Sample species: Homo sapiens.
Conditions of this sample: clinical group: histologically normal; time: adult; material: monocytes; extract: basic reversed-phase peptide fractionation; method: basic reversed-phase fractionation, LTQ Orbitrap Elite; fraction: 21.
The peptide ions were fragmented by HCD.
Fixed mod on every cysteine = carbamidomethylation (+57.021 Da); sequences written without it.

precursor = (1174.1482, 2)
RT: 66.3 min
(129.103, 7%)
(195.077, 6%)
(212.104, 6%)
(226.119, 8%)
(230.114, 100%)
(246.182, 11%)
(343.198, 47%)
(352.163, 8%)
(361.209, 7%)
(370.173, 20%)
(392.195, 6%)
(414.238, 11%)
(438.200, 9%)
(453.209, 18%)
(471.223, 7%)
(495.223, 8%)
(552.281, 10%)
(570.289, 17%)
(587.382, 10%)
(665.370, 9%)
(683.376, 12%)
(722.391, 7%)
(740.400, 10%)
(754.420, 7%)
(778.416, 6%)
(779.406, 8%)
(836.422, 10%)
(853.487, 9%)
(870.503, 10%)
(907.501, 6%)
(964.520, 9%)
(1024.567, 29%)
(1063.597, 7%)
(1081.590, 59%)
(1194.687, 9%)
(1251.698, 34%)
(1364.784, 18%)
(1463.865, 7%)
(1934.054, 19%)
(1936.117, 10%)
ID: TQIAPGSQTVLGIGPGPADLIDKV - very high
Molecular formula: C104H175N27O34 | Calculated mass: 2346.2795 Da | Precursor error: +1.0 ppm | Matched intensity: 72% | Observed mass: 2346.282 Da
Interpreted peaks: 212.104 = b2-H2O; 226.119 = int. APG; 230.114 = b2; 246.182 = y2; 343.198 = b3; 361.209 = y3; 370.173 = int. PGSQ; 414.238 = b4; 438.200 = int. PGPAD; 471.223 = int. PGSQT; 570.289 = int. PGSQTV; 587.382 = y5; 870.503 = y8; 1024.567 = y10; 1081.590 = y11; 1194.687 = y12; 1251.698 = y13; 1364.784 = y14; 1463.865 = y15; 1934.054 = y20